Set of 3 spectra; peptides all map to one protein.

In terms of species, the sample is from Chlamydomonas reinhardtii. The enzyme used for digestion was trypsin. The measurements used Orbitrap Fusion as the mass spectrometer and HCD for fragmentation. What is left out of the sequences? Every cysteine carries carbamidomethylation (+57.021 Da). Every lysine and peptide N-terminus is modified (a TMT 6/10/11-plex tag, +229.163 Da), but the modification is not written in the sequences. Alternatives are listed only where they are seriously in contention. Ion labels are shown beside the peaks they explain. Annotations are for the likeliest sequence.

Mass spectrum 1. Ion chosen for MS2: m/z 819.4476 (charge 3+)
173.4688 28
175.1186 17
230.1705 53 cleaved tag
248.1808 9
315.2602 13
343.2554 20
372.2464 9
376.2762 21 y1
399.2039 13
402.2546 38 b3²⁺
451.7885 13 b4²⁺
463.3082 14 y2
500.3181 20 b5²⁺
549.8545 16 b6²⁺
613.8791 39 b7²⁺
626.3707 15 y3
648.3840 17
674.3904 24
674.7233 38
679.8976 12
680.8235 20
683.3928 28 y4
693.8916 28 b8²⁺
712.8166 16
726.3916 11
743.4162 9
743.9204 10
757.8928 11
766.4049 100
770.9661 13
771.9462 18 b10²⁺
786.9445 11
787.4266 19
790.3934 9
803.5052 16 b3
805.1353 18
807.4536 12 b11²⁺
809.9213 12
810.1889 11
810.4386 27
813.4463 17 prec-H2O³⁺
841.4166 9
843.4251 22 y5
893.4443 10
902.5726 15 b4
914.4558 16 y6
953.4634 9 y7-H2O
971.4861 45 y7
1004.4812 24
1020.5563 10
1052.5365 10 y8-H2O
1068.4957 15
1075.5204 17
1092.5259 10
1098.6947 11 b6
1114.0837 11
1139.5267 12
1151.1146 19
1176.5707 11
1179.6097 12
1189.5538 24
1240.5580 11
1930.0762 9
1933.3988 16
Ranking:
- KTDVPVQCVGACGYSK (high, 99%)

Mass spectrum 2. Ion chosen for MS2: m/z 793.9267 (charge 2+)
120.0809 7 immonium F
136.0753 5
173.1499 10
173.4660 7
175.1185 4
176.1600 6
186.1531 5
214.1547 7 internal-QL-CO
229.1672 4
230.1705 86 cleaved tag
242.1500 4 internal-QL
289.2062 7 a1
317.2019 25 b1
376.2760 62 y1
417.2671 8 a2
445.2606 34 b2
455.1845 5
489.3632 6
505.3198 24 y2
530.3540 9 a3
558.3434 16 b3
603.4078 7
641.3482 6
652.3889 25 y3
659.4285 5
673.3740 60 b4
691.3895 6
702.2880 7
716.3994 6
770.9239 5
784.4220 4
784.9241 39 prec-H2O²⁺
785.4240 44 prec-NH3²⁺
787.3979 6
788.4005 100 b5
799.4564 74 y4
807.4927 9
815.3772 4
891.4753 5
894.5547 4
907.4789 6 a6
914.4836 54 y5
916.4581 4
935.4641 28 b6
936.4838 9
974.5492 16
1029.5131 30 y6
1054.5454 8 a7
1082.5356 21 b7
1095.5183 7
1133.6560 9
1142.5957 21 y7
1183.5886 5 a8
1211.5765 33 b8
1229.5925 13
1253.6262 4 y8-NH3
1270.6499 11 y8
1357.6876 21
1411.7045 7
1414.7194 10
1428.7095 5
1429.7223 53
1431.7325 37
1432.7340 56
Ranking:
- SQLDDFFEK (high, 99%)

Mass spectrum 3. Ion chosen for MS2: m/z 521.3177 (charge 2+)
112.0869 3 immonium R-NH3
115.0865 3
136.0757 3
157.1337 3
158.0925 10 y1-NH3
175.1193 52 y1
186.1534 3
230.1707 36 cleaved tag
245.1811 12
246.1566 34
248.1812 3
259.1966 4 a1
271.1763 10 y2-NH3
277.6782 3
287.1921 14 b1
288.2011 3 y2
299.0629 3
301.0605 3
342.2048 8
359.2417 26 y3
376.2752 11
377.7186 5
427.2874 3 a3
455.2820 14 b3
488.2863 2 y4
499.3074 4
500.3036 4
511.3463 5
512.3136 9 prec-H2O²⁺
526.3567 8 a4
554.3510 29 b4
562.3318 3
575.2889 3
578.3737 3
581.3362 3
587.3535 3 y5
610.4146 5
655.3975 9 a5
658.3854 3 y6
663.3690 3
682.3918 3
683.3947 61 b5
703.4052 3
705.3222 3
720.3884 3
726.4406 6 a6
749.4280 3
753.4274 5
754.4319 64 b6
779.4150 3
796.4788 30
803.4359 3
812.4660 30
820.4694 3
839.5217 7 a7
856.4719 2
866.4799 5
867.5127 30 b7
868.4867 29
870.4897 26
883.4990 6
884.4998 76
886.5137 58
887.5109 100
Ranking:
- GPAVEALR (high, 99%)

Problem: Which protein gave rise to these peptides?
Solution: Uncharacterized protein (CHLRE_16g677000v5, A0A2K3CVB0).

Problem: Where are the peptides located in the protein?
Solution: KTDVPVQCVGACGYSK (520-535), SQLDDFFEK (536-544), GPAVEALR (640-647).

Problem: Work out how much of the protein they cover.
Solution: The covered part amounts to 33 of 774 residues (4%).